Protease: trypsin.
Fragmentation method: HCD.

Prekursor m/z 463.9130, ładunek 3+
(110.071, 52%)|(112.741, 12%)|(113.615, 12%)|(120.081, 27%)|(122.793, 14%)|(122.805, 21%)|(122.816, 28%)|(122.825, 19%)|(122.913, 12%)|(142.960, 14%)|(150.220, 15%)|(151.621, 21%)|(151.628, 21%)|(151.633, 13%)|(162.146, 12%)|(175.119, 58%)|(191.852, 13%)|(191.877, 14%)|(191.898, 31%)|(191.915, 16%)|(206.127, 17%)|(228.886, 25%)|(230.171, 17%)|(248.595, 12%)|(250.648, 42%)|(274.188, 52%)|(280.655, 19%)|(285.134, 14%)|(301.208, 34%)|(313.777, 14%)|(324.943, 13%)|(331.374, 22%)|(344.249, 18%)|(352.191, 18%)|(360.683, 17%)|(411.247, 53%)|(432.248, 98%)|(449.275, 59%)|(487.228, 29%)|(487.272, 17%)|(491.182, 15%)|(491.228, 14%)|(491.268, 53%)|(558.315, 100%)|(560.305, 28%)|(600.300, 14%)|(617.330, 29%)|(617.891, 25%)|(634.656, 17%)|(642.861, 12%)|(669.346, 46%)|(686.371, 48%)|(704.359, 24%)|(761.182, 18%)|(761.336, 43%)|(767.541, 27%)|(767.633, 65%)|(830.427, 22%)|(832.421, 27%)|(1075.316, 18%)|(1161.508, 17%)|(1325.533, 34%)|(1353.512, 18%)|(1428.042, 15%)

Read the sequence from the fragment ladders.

Precursor neutral mass is 1388.717 Da (m/z 463.9130, charge state 3+).

From the C-terminus, the y series, with water plus one proton (19.018) as its origin:
y1 175.119: +156.101 = R
y2 274.188: +99.069 = V
y3 411.247: +137.059 = H
y4 558.315: +147.068 = F
y5 686.371: +128.056 = Q
y7 830.427: +144.056 = a gap that may be G + S (this step gives no order)
From the final y ion to the whole peptide (MH+): 559.30 = a gap, left open

b ladder from the N-terminus, baseline proton = 1.007:
b1 301.208: +300.201 = A with the terminal +229.16
b2 432.248: +131.040 = M
b3 560.305: +128.057 = Q
b4 617.330: +57.025 = G
b5 704.359: +87.029 = S
b6 832.421: +128.062 = Q

Matched to [TMT6plex]-AMQGSQFHVR, 1388.719 Da calc.

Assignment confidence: almost certain
Matched peaks:
- y4, 558.315
- b2, 432.248
- y1, 175.119
- y3, 411.247
- H immonium, 110.071
- y2, 274.188
- y5, 686.371
- y5-NH3, 669.346
- b1, 301.208
- b4, 617.330
- b3, 560.305
- F immonium, 120.081
- b6, 832.421
- b5, 704.359
- y7, 830.427
- cleaved tag, 230.171
- y3^2+, 206.127
- internal FH, 285.134
- b4-NH3, 600.300